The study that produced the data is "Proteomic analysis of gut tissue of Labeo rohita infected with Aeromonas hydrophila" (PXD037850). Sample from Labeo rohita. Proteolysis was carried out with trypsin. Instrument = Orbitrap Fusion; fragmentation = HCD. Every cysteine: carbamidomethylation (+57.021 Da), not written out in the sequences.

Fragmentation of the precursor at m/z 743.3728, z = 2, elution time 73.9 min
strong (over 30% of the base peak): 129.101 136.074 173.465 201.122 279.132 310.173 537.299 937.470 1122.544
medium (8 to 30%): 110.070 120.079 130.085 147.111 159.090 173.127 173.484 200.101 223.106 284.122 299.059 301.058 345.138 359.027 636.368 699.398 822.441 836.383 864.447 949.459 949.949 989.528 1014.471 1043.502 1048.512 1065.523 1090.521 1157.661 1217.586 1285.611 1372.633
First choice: ISYGQDWVNIYK
Match probability: 0.99
Modified residues: none
Formula: C70H100N16O20
Monoisotopic mass: 1484.7300 Da
Bonds covered: 10 of 11
Observed mass: 1484.731 Da
Order not fixed by the main ion series: N9-I10
Identified fragments:
136.074,Y immonium
129.101,y1-H2O
1122.544,y9
310.173,y2
201.122,b2
937.470,y7
537.299,y4
147.111,y1
173.127,a2
1372.633,y11
822.441,y6
636.368,y5
1285.611,y10
1065.523,y8
130.085,y1-NH3
1048.512,y8-NH3
159.090,W immonium